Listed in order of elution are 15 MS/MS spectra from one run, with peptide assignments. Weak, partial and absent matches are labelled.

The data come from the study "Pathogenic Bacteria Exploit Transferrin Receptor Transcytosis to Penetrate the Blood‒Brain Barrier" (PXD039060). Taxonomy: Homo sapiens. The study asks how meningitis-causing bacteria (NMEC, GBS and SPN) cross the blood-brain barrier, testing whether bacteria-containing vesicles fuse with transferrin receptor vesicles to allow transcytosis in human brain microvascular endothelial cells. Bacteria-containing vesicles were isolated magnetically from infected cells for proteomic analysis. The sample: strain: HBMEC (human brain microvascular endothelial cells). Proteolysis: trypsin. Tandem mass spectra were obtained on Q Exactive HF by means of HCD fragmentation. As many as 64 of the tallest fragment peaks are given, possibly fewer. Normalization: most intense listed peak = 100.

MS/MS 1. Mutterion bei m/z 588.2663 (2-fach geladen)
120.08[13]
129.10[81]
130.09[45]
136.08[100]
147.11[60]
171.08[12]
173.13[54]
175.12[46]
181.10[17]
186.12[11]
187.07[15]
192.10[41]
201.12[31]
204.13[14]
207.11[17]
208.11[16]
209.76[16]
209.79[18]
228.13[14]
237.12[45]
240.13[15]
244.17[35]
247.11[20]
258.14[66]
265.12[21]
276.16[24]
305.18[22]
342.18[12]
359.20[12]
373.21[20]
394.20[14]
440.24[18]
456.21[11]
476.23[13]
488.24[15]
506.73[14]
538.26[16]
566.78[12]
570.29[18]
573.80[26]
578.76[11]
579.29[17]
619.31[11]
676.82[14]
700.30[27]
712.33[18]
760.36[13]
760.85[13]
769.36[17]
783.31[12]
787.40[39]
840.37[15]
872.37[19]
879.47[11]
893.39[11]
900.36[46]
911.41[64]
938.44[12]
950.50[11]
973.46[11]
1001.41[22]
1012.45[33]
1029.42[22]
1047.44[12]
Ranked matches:
1. YTAQVDAEEK and a sodium ion in place of a proton (+21.982 Da), position not fixed by the fragments: strong, 90%
Ions assigned:
* 147.11 = y1
* 276.16 = y2
* 476.23 = y4
* 840.37 = y7
* 911.41 = y8
* 456.21 = y8++
* 1012.45 = y9
* 506.73 = y9++
* 265.12 = b2
* 700.30 = b6
* 900.36 = b8
* 1029.42 = b9
* 129.10 = y1-H2O
* 130.09 = y1-NH3
* 258.14 = y2-H2O
* 893.39 = y8-H2O
* 247.11 = b2-H2O
* 237.12 = a2
* 872.37 = a8
* 1001.41 = a9
* 228.13 = int(QV)
* 136.08 = imm Y

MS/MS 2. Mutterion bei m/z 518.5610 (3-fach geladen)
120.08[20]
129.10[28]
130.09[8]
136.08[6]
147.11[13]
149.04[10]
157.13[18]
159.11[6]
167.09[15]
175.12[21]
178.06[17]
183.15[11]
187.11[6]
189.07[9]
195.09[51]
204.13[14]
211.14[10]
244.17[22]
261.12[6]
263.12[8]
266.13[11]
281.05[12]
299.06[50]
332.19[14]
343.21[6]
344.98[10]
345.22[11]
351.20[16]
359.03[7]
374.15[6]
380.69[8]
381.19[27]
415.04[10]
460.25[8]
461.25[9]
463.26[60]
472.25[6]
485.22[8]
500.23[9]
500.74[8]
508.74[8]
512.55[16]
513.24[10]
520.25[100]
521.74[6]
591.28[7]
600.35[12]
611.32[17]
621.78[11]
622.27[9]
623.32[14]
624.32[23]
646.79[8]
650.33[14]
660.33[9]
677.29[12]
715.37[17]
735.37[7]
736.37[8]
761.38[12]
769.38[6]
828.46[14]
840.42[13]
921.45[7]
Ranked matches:
1. ENEVEEVKEEGPK, carrying a calcium ion in place of two protons (+37.947 Da) at an undetermined site: very weak, 35%
Ions assigned:
* 147.11 = y1
* 244.17 = y2
* 591.28 = y10++
* 129.10 = y1-H2O
* 130.09 = y1-NH3
* 646.79 = y11-H2O++
* 512.55 = precursor-H2O+++

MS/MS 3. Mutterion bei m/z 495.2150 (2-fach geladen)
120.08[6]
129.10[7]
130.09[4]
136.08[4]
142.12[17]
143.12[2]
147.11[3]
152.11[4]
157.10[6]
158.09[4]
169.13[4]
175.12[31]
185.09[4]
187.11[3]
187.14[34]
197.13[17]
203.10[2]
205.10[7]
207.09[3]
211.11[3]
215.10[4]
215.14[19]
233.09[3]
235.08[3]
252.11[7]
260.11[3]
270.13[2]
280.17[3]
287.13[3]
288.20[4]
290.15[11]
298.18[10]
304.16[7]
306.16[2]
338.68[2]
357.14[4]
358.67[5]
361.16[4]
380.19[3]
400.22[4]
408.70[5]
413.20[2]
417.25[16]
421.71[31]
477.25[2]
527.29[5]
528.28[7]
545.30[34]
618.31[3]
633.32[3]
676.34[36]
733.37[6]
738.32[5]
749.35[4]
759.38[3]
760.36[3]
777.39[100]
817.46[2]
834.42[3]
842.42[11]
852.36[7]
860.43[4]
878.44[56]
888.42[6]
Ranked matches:
1. HNWFDDR: weak, 60%
Ions assigned:
* 175.12 = y1
* 290.15 = y2
* 738.32 = y5
* 852.36 = y6
* 252.11 = b2
* 158.09 = y1-NH3
* 235.08 = b2-NH3
* 120.08 = imm F

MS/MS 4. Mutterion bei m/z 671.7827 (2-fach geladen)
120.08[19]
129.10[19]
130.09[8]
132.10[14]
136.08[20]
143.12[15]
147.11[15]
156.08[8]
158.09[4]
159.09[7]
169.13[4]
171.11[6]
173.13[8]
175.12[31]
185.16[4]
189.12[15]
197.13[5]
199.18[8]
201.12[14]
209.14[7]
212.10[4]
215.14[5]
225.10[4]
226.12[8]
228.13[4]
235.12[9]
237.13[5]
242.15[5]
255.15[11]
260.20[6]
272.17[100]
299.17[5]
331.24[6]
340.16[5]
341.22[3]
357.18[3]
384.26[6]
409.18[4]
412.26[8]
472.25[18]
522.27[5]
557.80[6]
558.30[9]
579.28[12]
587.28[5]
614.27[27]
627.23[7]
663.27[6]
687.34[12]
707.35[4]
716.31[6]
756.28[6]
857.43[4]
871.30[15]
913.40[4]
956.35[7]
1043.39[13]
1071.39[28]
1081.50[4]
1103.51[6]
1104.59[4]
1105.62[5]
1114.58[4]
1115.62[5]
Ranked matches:
1. DLGGFDEDAEPR with a sodium ion in place of a proton (+21.982 Da) (unlocalised): strong, 90%
Ions assigned:
* 175.12 = y1
* 272.17 = y2
* 472.25 = y4
* 587.28 = y5
* 716.31 = y6
* 614.27 = y11++
* 627.23 = b6
* 756.28 = b7
* 871.30 = b8
* 1071.39 = b10
* 158.09 = y1-NH3
* 255.15 = y2-NH3
* 201.12 = a2
* 1043.39 = a10
* 663.27 = precursor-NH3++
* 143.12 = int(LG-CO)
* 171.11 = int(LG)
* 228.13 = int(LGG)
* 120.08 = imm F

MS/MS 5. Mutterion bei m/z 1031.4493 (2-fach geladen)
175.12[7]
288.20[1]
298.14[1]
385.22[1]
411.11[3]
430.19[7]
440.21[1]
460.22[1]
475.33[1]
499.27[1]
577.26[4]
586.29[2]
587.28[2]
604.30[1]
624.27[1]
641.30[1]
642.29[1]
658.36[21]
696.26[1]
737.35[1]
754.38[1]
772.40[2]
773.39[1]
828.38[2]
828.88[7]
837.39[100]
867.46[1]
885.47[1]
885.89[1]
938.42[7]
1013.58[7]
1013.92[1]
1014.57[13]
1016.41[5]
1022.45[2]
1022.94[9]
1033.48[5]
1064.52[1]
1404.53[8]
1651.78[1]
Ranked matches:
1. GESDPAYQQYQDAANNLR with a sodium ion in place of a proton (+21.982 Da); the site is not settled: weak, 40%
Ions assigned:
* 175.12 = y1
* 288.20 = y2
* 658.36 = y6
* 773.39 = y7
* 1064.52 = y9
* 1651.78 = y14
* 938.42 = y16++
* 411.11 = b4
* 1404.53 = b12
* 385.22 = y3-NH3
* 499.27 = y4-NH3
* 885.89 = y15-H2O++
* 1022.94 = precursor-NH3++
* 460.22 = int(PAYQ)

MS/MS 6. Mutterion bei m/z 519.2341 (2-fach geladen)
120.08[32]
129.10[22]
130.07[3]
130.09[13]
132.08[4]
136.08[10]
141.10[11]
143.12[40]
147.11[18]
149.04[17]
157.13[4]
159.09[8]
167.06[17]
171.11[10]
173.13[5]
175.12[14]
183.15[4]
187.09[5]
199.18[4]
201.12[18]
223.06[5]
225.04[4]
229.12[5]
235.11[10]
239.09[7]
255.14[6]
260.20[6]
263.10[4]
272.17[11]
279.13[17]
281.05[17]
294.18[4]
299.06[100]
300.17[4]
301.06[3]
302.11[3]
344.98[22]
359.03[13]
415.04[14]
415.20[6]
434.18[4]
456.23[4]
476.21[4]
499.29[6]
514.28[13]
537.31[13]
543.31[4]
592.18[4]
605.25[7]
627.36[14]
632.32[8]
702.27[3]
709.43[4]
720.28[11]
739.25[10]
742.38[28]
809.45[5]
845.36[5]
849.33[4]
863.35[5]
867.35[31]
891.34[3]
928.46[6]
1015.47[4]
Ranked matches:
1. GLFDEYGSK + a sodium ion in place of a proton (+21.982 Da) (site open): strong, 90%
Ions assigned:
* 147.11 = y1
* 605.25 = y5
* 720.28 = y6
* 867.35 = y7
* 434.18 = y7++
* 171.11 = b2
* 891.34 = b8
* 129.10 = y1-H2O
* 130.09 = y1-NH3
* 702.27 = y6-H2O
* 849.33 = y7-H2O
* 300.17 = b3-H2O
* 415.20 = b4-H2O
* 143.12 = a2
* 863.35 = a8
* 120.08 = imm F
* 136.08 = imm Y

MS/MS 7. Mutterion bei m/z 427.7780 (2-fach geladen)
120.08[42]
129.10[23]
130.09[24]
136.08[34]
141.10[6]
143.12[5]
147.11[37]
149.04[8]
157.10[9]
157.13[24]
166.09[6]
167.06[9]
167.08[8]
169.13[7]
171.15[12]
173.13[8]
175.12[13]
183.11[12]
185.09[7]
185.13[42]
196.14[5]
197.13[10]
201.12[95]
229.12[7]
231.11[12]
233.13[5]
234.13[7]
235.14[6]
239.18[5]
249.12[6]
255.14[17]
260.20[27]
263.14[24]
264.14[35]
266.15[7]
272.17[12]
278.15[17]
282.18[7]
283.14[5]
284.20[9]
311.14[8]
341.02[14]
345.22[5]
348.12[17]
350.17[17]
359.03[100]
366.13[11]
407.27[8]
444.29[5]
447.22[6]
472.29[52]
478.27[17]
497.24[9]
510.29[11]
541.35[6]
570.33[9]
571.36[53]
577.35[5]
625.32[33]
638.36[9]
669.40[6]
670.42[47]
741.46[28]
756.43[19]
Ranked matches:
1. IAVVSIPR: very strong, 99%
Ions assigned:
* 175.12 = y1
* 272.17 = y2
* 472.29 = y4
* 571.36 = y5
* 670.42 = y6
* 741.46 = y7
* 185.13 = b2
* 284.20 = b3
* 255.14 = y2-NH3
* 157.13 = a2

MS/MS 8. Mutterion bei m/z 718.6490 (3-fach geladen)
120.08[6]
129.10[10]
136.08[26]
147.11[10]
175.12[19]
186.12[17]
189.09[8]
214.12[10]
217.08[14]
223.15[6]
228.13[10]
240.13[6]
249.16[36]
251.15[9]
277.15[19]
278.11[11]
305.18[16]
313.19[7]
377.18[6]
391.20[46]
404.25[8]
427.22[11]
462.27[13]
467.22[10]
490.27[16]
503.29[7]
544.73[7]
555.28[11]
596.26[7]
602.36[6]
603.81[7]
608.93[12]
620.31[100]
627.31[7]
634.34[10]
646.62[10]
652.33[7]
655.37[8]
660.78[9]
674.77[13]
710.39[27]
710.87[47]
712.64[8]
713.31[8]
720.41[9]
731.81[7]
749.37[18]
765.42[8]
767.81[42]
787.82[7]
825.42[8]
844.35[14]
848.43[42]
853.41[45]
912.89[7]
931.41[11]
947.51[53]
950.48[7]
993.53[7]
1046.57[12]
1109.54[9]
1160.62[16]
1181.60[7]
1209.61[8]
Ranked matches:
1. SELHIENLNMEADPGQYR + a calcium ion in place of two protons (+37.947 Da) (site open): weak, 40%
Ions assigned:
* 175.12 = y1
* 620.31 = y5
* 787.82 = y13++
* 844.35 = y14++
* 912.89 = y15++
* 608.93 = y15+++
* 646.62 = y16+++
* 217.08 = b2
* 467.22 = b4
* 544.73 = b9++
* 674.77 = b11++
* 767.81 = b13++
* 189.09 = a2
* 712.64 = precursor-H2O+++
* 136.08 = imm Y

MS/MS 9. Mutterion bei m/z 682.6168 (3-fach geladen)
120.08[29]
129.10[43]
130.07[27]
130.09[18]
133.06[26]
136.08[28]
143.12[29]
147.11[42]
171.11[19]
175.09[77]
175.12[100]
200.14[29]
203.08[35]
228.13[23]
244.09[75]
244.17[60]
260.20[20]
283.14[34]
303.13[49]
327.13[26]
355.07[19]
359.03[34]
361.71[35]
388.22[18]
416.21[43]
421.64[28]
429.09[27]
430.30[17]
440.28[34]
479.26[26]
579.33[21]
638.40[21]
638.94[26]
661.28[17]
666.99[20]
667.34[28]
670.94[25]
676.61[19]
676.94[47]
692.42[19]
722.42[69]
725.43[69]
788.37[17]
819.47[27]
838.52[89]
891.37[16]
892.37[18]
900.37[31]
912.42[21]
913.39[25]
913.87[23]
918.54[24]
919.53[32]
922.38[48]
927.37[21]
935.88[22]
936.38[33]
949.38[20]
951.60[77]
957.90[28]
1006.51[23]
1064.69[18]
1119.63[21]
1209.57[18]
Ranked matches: no reliable match

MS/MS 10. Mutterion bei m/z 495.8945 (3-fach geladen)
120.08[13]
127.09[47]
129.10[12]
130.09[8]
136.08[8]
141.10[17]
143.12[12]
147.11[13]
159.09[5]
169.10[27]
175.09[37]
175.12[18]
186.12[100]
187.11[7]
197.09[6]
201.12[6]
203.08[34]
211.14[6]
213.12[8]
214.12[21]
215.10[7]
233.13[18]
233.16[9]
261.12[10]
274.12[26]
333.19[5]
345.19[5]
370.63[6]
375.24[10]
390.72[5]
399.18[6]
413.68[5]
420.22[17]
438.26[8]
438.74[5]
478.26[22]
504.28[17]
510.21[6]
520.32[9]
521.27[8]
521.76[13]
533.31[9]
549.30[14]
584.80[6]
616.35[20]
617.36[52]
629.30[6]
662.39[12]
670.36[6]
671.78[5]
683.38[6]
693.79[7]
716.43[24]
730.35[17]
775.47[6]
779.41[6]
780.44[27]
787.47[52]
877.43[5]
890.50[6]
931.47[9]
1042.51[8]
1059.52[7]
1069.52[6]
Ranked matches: none found

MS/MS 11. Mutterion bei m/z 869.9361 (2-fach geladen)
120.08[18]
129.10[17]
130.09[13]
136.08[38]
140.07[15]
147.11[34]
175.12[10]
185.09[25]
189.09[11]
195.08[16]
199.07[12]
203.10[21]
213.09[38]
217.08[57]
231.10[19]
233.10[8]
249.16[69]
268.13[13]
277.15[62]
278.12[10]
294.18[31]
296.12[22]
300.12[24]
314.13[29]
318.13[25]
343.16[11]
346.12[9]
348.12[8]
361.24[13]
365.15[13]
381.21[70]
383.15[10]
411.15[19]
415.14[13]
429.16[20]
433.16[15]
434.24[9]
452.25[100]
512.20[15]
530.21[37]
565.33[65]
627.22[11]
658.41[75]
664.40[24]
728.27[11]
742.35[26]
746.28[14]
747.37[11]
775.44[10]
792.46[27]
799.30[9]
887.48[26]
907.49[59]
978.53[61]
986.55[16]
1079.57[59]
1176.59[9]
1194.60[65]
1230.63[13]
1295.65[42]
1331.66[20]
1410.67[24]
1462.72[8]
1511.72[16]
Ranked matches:
1. LYMTDEVNDPSLTIK: very strong, 99%
Ions assigned:
* 147.11 = y1
* 361.24 = y3
* 658.41 = y6
* 887.48 = y8
* 986.55 = y9
* 1230.63 = y11
* 1331.66 = y12
* 1462.72 = y13
* 277.15 = b2
* 129.10 = y1-H2O
* 130.09 = y1-NH3
* 249.16 = a2
* 300.12 = int(DPS)
* 343.16 = int(EVN)
* 346.12 = int(TDE)
* 348.12 = int(MTD)
* 136.08 = imm Y

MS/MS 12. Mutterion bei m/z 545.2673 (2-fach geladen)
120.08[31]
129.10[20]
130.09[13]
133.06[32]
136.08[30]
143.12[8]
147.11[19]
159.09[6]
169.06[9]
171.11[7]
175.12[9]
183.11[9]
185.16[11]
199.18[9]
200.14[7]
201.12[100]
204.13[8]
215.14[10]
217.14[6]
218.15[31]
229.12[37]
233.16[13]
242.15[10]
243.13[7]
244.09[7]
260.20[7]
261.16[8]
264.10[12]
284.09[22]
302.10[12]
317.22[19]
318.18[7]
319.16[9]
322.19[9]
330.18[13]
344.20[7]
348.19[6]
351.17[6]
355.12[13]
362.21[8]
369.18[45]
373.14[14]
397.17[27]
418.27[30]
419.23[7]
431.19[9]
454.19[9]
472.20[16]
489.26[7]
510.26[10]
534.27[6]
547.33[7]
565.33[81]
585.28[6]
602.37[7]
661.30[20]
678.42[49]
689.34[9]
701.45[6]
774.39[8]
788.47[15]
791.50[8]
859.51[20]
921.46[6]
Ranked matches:
1. EDQVIQLMN: moderate, 75%
Ions assigned:
* 133.06 = y1
* 264.10 = y2
* 373.14 = b3
* 472.20 = b4
* 585.28 = b5
* 355.12 = b3-H2O
* 454.19 = b4-H2O

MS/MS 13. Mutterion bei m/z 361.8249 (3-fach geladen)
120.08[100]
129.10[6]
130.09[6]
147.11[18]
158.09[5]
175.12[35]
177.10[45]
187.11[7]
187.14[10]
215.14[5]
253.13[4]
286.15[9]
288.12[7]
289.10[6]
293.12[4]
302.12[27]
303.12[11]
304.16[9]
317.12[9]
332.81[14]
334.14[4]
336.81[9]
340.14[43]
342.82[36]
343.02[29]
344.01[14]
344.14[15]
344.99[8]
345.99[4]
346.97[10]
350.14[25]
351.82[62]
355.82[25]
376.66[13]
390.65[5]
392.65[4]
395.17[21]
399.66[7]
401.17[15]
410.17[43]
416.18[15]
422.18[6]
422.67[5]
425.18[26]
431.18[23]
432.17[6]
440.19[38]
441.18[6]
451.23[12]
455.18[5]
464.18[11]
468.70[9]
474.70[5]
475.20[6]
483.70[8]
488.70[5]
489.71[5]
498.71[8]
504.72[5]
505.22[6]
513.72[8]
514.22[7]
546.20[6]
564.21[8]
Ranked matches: unassigned

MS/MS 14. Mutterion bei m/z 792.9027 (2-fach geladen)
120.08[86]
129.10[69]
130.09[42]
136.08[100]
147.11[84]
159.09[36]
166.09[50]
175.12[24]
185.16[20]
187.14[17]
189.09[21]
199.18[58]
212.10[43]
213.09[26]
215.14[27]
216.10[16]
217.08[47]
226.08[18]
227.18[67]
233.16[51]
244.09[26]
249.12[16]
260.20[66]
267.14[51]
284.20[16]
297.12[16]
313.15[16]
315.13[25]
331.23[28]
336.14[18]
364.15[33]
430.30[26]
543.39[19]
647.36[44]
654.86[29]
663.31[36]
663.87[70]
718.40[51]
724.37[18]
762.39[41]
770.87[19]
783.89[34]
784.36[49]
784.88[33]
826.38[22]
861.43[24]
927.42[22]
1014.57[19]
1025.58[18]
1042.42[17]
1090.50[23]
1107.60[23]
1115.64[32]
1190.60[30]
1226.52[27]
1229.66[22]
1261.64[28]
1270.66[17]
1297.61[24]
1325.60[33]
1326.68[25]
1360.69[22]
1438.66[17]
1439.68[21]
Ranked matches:
1. ENAYDLEANLAVLK and a sodium ion in place of a proton (+21.982 Da), position not fixed by the fragments: strong, 90%
Ions assigned:
* 147.11 = y1
* 260.20 = y2
* 430.30 = y4
* 543.39 = y5
* 1107.60 = y10
* 1270.66 = y11
* 244.09 = b2
* 315.13 = b3
* 1042.42 = b9
* 1226.52 = b11
* 1325.60 = b12
* 1438.66 = b13
* 129.10 = y1-H2O
* 130.09 = y1-NH3
* 226.08 = b2-H2O
* 297.12 = b3-H2O
* 216.10 = a2
* 1297.61 = a12
* 783.89 = precursor-H2O++
* 284.20 = int(LAV)
* 136.08 = imm Y

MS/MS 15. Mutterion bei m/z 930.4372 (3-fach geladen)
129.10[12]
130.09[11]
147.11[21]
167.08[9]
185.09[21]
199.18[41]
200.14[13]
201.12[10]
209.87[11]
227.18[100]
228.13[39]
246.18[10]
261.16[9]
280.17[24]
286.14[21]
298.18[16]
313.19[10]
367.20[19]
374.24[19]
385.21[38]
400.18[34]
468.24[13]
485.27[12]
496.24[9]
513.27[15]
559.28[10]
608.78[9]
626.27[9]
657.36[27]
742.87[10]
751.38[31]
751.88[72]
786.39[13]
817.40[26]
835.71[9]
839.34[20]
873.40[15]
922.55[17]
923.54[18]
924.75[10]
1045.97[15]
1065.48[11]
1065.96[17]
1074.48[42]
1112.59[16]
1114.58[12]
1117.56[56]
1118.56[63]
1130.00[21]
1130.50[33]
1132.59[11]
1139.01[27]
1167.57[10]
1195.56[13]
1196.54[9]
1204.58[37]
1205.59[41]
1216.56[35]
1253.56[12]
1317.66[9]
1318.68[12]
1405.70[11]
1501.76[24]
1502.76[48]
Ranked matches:
1. GDINIEGPSM[Oxidation]NIEGPDLNVEGPEGGLK, carrying a sodium ion in place of a proton (+21.982 Da) at an undetermined site: very weak, 25%
2. GDINIEGPSMNIEGP[Oxidation]DLNVEGPEGGLK plus a sodium ion in place of a proton (+21.982 Da), site not determined: very weak, 5%
3. GDINIEGP[Oxidation]SMNIEGPDLNVEGPEGGLK + a sodium ion in place of a proton (+21.982 Da) (site open): very weak, 5%
Ions assigned (first sequence):
* 147.11 = y1
* 374.24 = y4
* 657.36 = y7
* 786.39 = y8
* 1112.59 = y11
* 1045.97 = y20++
* 1074.48 = y21++
* 1139.01 = y22++
* 1195.56 = y23++
* 286.14 = b3
* 400.18 = b4
* 513.27 = b5
* 129.10 = y1-H2O
* 130.09 = y1-NH3
* 485.27 = y5-H2O
* 1065.48 = y21-H2O++
* 1065.96 = y21-NH3++
* 1130.00 = y22-H2O++
* 1130.50 = y22-NH3++
* 496.24 = b5-NH3
* 924.75 = precursor-NH3+++
* 228.13 = int(GGL)